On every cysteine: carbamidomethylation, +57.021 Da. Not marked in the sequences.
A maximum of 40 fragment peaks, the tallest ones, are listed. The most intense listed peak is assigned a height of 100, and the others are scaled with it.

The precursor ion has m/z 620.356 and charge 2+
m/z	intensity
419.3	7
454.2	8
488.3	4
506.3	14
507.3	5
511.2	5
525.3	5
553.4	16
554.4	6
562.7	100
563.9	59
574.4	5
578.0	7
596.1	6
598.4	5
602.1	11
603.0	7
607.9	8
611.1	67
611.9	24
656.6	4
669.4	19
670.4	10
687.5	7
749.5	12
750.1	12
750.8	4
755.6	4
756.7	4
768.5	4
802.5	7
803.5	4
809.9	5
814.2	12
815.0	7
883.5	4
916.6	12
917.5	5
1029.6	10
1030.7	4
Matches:
  LPLNDAQSLLR: 99%
PTMs: none
Formula: C54H94N16O17
Calculated mass: 1238.6983 Da
Matched intensity: 37%
Bond coverage: 5 of 10
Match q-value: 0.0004
Protein: Uncharacterized protein (CHLRE_16g677350v5, A0A2K3CVB4)
Residues: 353-363
Observed mass: 1238.697 Da
Ion assignments:
* 488.3 = y4
* 687.5 = y6 +AQ
* 802.5 = y7 +D
* 916.6 = y8 +N
* 1029.6 = y9 +L
* 553.4 = b5
* 598.4 = y5-H2O
* 669.4 = y6-H2O
* 506.3 = y9-H2O++
* 611.1 = precursor-H2O++
* 554.4 = b5 isotope
* 670.4 = y6-H2O isotope
* 803.5 = y7 isotope
* 917.5 = y8 isotope
* 1030.7 = y9 isotope

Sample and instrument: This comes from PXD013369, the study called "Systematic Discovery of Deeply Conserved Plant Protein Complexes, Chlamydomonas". The biological source of the sample is Chlamydomonas reinhardtii. Experimental condition: run type: fraction series; strain: UTEX 2337 (cell wall-less); material: whole cells; extract: nuclear extract (CelLytic PN kit); method: size exclusion fractionation (BioSep-SEC-s4000), Orbitrap Fusion; fraction: 27. The peptides come from proteins digested with trypsin. Fragments were measured at unit resolution, so match them within 0.5 m/z.